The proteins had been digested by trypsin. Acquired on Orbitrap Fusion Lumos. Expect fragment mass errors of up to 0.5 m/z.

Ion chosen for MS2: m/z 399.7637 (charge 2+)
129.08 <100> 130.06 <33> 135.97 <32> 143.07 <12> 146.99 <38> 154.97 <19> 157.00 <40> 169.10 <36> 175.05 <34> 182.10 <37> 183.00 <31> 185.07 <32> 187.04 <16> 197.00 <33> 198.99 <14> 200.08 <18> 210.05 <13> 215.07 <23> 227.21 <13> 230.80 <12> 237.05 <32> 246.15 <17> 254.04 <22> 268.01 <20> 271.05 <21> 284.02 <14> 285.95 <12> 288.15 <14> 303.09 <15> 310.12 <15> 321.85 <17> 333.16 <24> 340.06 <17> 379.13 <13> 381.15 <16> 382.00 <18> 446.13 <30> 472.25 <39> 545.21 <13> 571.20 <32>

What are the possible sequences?
QVVALIR
Estimated probability: 95%

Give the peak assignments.
175.05 y1+ | 288.15 y2+ | 472.25 y4+ | 571.20 y5+ | 157.00 y1-H2O+ | 271.05 y2-NH3+ | 210.05 b2-H2O+ | 310.12 b3-NH3+ | 381.15 b4-NH3+ | 200.08 a2+

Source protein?
SH3 and multiple ankyrin repeat domains protein 3 (SHANK3, Q9BYB0), residues 720 to 726.

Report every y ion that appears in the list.
y1, y2, y4 and y5.

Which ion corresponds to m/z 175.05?
The ion y1+ accounts for m/z 175.05: the last residue (R), charge 1+.

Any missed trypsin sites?
Missed cleavages: none.